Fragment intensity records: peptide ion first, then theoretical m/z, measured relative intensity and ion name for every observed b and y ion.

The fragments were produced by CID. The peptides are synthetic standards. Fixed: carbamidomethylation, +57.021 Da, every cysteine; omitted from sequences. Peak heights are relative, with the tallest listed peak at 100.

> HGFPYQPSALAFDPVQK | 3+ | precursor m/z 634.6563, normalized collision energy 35
* 195.09 -> 1 (b2)
* 220.11 -> 1 (b4²⁺)
* 236.15 -> 1 (y4²⁺)
* 275.17 -> 2 (y2)
* 293.66 -> 1 (y5²⁺)
* 301.64 -> 1 (b5²⁺)
* 342.16 -> 3 (b3)
* 365.67 -> 7 (b6²⁺)
* 367.20 -> 2 (y6²⁺)
* 374.24 -> 2 (y3)
* 402.72 -> 4 (y7²⁺)
* 414.20 -> 2 (b7²⁺)
* 439.21 -> 3 (b4)
* 457.71 -> 5 (b8²⁺)
* 459.26 -> 7 (y8²⁺)
* 471.29 -> 27 (y4)
* 493.23 -> 15 (b9²⁺)
* 494.78 -> 4 (y9²⁺)
* 538.29 -> 2 (y10²⁺)
* 549.77 -> 64 (b10²⁺)
* 585.29 -> 100 (b11²⁺)
* 586.32 -> 66 (y5)
* 586.82 -> 66 (y11²⁺)
* 602.27 -> 11 (b5)
* 658.82 -> 24 (b12²⁺)
* 716.34 -> 24 (b13²⁺)
* 730.33 -> 38 (b6)
* 732.38 -> 6 (y13²⁺)
* 733.39 -> 70 (y6)
* 764.86 -> 3 (b14²⁺)
* 780.91 -> 10 (y14²⁺)
* 804.43 -> 40 (y7)
* 814.40 -> 8 (b15²⁺)
* 827.38 -> 2 (b7)
* 854.44 -> 2 (y15²⁺)
* 878.43 -> 44 (b16²⁺)
* 914.42 -> 2 (b8)
* 917.51 -> 11 (y8)
* 985.45 -> 13 (b9)
* 988.55 -> 2 (y9)
* 1075.58 -> 1 (y10)
* 1098.54 -> 5 (b10)
* 1169.57 -> 3 (b11)
* 1172.63 -> 6 (y11)
* 1316.64 -> 1 (b12)
* 1431.67 -> 1 (b13)

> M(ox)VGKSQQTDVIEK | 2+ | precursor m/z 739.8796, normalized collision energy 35
* 247.11 -> 13 (b2)
* 276.16 -> 16 (y2)
* 304.13 -> 10 (b3)
* 324.16 -> 2 (b6²⁺)
* 352.69 -> 1 (y6²⁺)
* 389.24 -> 27 (y3)
* 432.23 -> 12 (b4)
* 488.31 -> 56 (y4)
* 496.23 -> 23 (b9²⁺)
* 519.26 -> 8 (b5)
* 524.27 -> 4 (y9²⁺)
* 545.76 -> 17 (b10²⁺)
* 588.32 -> 9 (y10²⁺)
* 602.31 -> 4 (b11²⁺)
* 603.33 -> 20 (y5)
* 616.83 -> 71 (y11²⁺)
* 647.32 -> 6 (b6)
* 666.36 -> 17 (y12²⁺)
* 666.83 -> 17 (b12²⁺)
* 704.38 -> 25 (y6)
* 775.38 -> 6 (b7)
* 832.44 -> 23 (y7)
* 876.42 -> 5 (b8)
* 960.50 -> 19 (y8)
* 991.45 -> 46 (b9)
* 1047.53 -> 100 (y9)
* 1090.52 -> 27 (b10)
* 1175.63 -> 12 (y10)
* 1203.60 -> 30 (b11)
* 1232.65 -> 29 (y11)
* 1331.72 -> 2 (y12)
* 1332.65 -> 19 (b12)

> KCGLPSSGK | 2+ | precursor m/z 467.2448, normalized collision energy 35
* 147.11 -> 2 (y1)
* 204.13 -> 1 (y2)
* 230.12 -> 1 (b4²⁺)
* 238.13 -> 1 (y5²⁺)
* 278.65 -> 1 (b5²⁺)
* 289.13 -> 3 (b2)
* 291.17 -> 2 (y3)
* 294.67 -> 1 (y6²⁺)
* 322.17 -> 1 (b6²⁺)
* 323.18 -> 1 (y7²⁺)
* 346.15 -> 1 (b3)
* 365.68 -> 2 (b7²⁺)
* 378.20 -> 4 (y4)
* 394.19 -> 3 (b8²⁺)
* 403.20 -> 7 (y8²⁺)
* 459.24 -> 100 (b4)
* 475.25 -> 10 (y5)
* 556.29 -> 7 (b5)
* 643.32 -> 4 (b6)
* 645.36 -> 14 (y7)
* 730.36 -> 3 (b7)
* 787.38 -> 6 (b8)
* 805.39 -> 44 (y8)

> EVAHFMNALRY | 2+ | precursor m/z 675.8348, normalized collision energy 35
* 229.12 -> 2 (b2)
* 300.16 -> 1 (b3)
* 338.18 -> 14 (y2)
* 358.17 -> 1 (b6²⁺)
* 384.20 -> 1 (y6²⁺)
* 415.19 -> 1 (b7²⁺)
* 437.21 -> 17 (b4)
* 451.27 -> 9 (y3)
* 507.25 -> 1 (b9²⁺)
* 522.30 -> 13 (y4)
* 526.26 -> 94 (y8²⁺)
* 561.78 -> 71 (y9²⁺)
* 584.28 -> 23 (b5)
* 585.30 -> 81 (b10²⁺)
* 611.31 -> 16 (y10²⁺)
* 636.35 -> 30 (y5)
* 715.32 -> 8 (b6)
* 767.39 -> 74 (y6)
* 829.37 -> 4 (b7)
* 900.40 -> 5 (b8)
* 914.46 -> 100 (y7)
* 1013.49 -> 7 (b9)
* 1051.51 -> 15 (y8)
* 1122.55 -> 10 (y9)
* 1169.59 -> 3 (b10)
* 1221.62 -> 1 (y10)

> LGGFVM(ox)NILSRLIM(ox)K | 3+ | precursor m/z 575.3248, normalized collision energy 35
* 171.11 -> 2 (b2)
* 204.12 -> 1 (y3²⁺)
* 228.13 -> 3 (b3)
* 294.15 -> 1 (y2)
* 375.20 -> 4 (b4)
* 382.23 -> 1 (y6²⁺)
* 407.23 -> 1 (y3)
* 438.77 -> 1 (y7²⁺)
* 474.27 -> 3 (b5)
* 495.31 -> 2 (y8²⁺)
* 520.32 -> 1 (y4)
* 552.33 -> 6 (y9²⁺)
* 602.83 -> 1 (b11²⁺)
* 621.31 -> 1 (b6)
* 625.85 -> 19 (y10²⁺)
* 659.37 -> 1 (b12²⁺)
* 675.39 -> 43 (y11²⁺)
* 676.42 -> 12 (y5)
* 715.91 -> 1 (b13²⁺)
* 748.92 -> 9 (y12²⁺)
* 763.45 -> 1 (y6)
* 777.43 -> 76 (y13²⁺)
* 789.43 -> 2 (b14²⁺)
* 805.94 -> 100 (y14²⁺)
* 848.43 -> 1 (b8)
* 876.53 -> 1 (y7)
* 961.52 -> 1 (b9)
* 1048.55 -> 1 (b10)
* 1204.65 -> 1 (b11)
* 1250.70 -> 1 (y10)
* 1317.73 -> 1 (b12)
* 1430.82 -> 1 (b13)

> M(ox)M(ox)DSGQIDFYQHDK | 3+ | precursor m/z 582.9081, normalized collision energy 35
* 200.10 -> 1 (y3²⁺)
* 262.14 -> 7 (y2)
* 264.13 -> 1 (y4²⁺)
* 295.08 -> 10 (b2)
* 345.66 -> 9 (y5²⁺)
* 399.20 -> 10 (y3)
* 410.11 -> 6 (b3)
* 419.20 -> 41 (y6²⁺)
* 476.71 -> 20 (y7²⁺)
* 497.14 -> 5 (b4)
* 527.26 -> 14 (y4)
* 533.25 -> 28 (y8²⁺)
* 554.16 -> 7 (b5)
* 597.28 -> 5 (y9²⁺)
* 625.79 -> 18 (y10²⁺)
* 669.31 -> 84 (y11²⁺)
* 682.22 -> 33 (b6)
* 690.32 -> 27 (y5)
* 726.82 -> 100 (y12²⁺)
* 743.29 -> 8 (b12²⁺)
* 795.30 -> 6 (b7)
* 800.34 -> 25 (y13²⁺)
* 800.81 -> 25 (b13²⁺)
* 837.39 -> 24 (y6)
* 910.33 -> 18 (b8)
* 952.42 -> 29 (y7)
* 1057.40 -> 4 (b9)
* 1065.50 -> 5 (y8)
* 1193.56 -> 1 (y9)
* 1220.46 -> 1 (b10)
* 1337.61 -> 1 (y11)
* 1348.52 -> 1 (b11)

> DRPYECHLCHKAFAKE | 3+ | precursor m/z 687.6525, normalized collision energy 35
* 272.14 -> 18 (b2)
* 276.16 -> 24 (y2)
* 283.15 -> 7 (y5²⁺)
* 331.15 -> 1 (b5²⁺)
* 347.19 -> 29 (y3)
* 347.20 -> 29 (y6²⁺)
* 369.19 -> 9 (b3)
* 411.17 -> 2 (b6²⁺)
* 415.73 -> 2 (y7²⁺)
* 479.70 -> 44 (b7²⁺)
* 494.26 -> 18 (y4)
* 532.25 -> 13 (b4)
* 536.24 -> 45 (b8²⁺)
* 552.29 -> 31 (y9²⁺)
* 565.30 -> 51 (y5)
* 616.25 -> 82 (b9²⁺)
* 620.82 -> 13 (y10²⁺)
* 661.29 -> 85 (b5)
* 693.39 -> 22 (y6)
* 700.83 -> 38 (y11²⁺)
* 748.83 -> 32 (b11²⁺)
* 784.35 -> 13 (b12²⁺)
* 821.32 -> 43 (b6)
* 830.45 -> 32 (y7)
* 846.88 -> 11 (y13²⁺)
* 857.88 -> 92 (b13²⁺)
* 895.41 -> 100 (y14²⁺)
* 957.45 -> 63 (b15²⁺)
* 958.38 -> 44 (b7)
* 973.46 -> 6 (y15²⁺)
* 990.48 -> 45 (y8)
* 1071.47 -> 9 (b8)
* 1103.57 -> 17 (y9)
* 1231.50 -> 11 (b9)
* 1240.63 -> 1 (y10)
* 1368.56 -> 2 (b10)

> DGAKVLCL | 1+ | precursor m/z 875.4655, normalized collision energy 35
* 292.13 -> 1 (y2)
* 372.19 -> 13 (b4)
* 405.22 -> 1 (y3)
* 471.26 -> 46 (b5)
* 504.29 -> 2 (y4)
* 584.34 -> 73 (b6)
* 632.38 -> 10 (y5)
* 703.42 -> 5 (y6)
* 744.37 -> 100 (b7)
* 760.44 -> 48 (y7)

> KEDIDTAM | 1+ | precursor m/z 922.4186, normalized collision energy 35
* 258.14 -> 1 (b2)
* 322.14 -> 1 (y3)
* 373.17 -> 8 (b3)
* 437.17 -> 1 (y4)
* 486.26 -> 12 (b4)
* 550.25 -> 1 (y5)
* 601.28 -> 52 (b5)
* 665.28 -> 1 (y6)
* 702.33 -> 24 (b6)
* 773.37 -> 100 (b7)
* 794.32 -> 3 (y7)